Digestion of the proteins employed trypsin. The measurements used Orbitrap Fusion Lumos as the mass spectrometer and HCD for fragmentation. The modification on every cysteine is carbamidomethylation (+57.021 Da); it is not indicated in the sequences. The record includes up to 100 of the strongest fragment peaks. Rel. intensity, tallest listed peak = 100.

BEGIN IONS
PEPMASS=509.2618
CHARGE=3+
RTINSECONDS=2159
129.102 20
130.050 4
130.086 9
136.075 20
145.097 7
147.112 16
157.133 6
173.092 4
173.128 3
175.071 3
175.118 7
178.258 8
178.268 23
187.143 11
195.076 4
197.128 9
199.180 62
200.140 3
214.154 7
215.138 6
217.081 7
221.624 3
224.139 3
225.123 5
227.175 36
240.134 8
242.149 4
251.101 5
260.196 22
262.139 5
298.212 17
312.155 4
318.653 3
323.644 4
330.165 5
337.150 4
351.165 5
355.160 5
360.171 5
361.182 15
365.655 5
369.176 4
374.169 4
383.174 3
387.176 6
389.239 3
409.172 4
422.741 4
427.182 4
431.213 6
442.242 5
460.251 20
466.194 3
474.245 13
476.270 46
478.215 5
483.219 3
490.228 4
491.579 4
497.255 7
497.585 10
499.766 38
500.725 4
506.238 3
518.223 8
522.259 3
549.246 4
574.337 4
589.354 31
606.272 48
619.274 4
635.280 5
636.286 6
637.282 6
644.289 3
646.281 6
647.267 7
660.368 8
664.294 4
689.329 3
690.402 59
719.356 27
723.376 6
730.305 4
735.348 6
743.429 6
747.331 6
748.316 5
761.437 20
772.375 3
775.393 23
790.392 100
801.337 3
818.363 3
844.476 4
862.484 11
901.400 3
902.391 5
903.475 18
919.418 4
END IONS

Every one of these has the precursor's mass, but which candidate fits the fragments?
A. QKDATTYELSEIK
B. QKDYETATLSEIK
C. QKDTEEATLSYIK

Answer: B (QKDYETATLSEIK). Matched b and y ions by option: 5 for A, 10 for B and 2 for C.

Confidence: confident
Marked peaks: 129.102 -> y1-H2O+, 130.086 -> y1-NH3+, 136.075 -> Imm-Y, 147.112 -> y1+, 240.134 -> b2-NH3+, 260.196 -> y2+, 312.155 -> internal-LSE-H2O, 323.644 -> b5-H2O++, 330.165 -> internal-LSE, 355.160 -> b3-NH3+, 374.169 -> b6-H2O++, 383.174 -> b6++, 389.239 -> y3+, 422.741 -> y8-H2O++, 431.213 -> internal-TLSE, 476.270 -> y4+, 518.223 -> b4-NH3+, 589.354 -> y5+, 646.281 -> b5-H2O+, 647.267 -> b5-NH3+, 664.294 -> b5+, 690.402 -> y6+, 743.429 -> y7-H2O+, 747.331 -> b6-H2O+, 748.316 -> b6-NH3+, 761.437 -> y7+, 818.363 -> b7-H2O+, 844.476 -> y8-H2O+, 862.484 -> y8+, 919.418 -> b8-H2O+
Likely co-fragmented peptide: QLDSIVGER/2 at m/z 508.77, with 175.118 -> y1+, 242.149 -> b2+, 361.182 -> y3+, 460.251 -> y4+, 660.368 -> y6+, 775.393 -> y7+